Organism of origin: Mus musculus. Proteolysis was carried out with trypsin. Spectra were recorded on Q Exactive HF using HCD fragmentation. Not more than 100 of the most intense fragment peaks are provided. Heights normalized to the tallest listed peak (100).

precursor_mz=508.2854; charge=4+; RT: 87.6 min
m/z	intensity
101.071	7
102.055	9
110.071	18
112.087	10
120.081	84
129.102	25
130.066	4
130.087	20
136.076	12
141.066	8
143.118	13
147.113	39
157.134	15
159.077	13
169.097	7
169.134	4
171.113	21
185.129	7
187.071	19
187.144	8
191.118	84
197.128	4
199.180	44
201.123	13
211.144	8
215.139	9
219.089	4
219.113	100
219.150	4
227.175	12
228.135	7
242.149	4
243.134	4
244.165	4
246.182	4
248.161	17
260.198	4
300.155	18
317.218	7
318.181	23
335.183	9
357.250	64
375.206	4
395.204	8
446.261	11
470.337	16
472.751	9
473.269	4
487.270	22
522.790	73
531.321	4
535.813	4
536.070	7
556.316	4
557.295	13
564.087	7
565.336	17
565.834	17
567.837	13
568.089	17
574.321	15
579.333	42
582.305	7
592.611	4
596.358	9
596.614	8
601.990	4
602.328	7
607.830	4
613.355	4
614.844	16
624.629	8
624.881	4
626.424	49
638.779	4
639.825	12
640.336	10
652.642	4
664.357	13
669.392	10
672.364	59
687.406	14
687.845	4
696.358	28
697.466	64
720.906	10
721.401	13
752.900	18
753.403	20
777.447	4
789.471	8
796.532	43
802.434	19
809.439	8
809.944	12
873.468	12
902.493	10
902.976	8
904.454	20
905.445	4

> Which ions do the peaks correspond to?
147.113 [y(1)]; 246.182 [y(2)]; 317.218 [y(3)]; 446.261 [y(4)]; 574.321 [y(5)]; 687.406 [y(6)]; 802.434 [y(7)]; 873.468 [y(8)]; 395.204 [b(6)++]; 902.493 [b(7)]; 487.270 [b(8)++]; 522.790 [b(9)++]; 579.333 [b(10)++]; 614.844 [b(11)++]; 672.364 [b(12)++]; 129.102 [y(1)-H2O]; 130.087 [y(1)-NH3]; 556.316 [y(5)-H2O]; 557.295 [y(5)-NH3]; 669.392 [y(6)-H2O]; 300.155 [int LAD]; 101.071 [imm Q]; 102.055 [imm E]; 112.087 [imm R-NH3]; 120.081 [imm F]

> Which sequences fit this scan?
#1 RNSRQFLAALADLQEAVK: very high
Likely also present: AFVAGVLPLK (2+), giving 219.113 [b(2)]; 260.198 [y(2)]; 318.181 [b(3)]; 357.250 [y(3)]; 470.337 [y(4)]; 626.424 [y(6)]; 796.532 [y(8)]